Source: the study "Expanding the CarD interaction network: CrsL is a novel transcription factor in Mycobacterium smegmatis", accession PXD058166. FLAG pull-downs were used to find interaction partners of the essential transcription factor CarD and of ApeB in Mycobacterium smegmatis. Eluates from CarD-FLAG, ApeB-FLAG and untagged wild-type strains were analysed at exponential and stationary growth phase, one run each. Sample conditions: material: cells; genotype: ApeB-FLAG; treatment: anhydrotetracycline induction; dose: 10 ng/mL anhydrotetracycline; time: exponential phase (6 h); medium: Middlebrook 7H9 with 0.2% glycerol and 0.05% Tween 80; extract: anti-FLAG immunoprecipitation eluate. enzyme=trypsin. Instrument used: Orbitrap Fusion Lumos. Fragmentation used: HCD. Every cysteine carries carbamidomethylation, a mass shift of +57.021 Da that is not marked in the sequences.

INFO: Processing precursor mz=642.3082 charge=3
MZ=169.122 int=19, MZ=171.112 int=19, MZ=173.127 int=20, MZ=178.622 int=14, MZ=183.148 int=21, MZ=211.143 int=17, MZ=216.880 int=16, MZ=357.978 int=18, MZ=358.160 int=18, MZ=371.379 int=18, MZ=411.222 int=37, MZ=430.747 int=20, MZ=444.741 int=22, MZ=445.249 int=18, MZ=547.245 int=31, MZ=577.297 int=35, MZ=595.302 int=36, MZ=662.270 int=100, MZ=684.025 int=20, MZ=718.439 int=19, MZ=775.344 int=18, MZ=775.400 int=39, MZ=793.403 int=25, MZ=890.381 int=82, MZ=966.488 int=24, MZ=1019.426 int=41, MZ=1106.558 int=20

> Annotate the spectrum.
183.15 -> a2, 211.14 -> b2, 358.16 -> int. LED, 411.22 -> b4, 547.25 -> y4, 577.30 -> b6-H2O, 595.30 -> b6, 662.27 -> y5, 775.40 -> b8-H2O, 793.40 -> b8, 890.38 -> y7, 1019.43 -> y8

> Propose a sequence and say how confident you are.
1. PLEAPSPTLEDLDDEQR (prob. 0.99)

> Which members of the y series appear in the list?
y4, y5, y7 and y8.

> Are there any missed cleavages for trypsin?
The peptide contains none.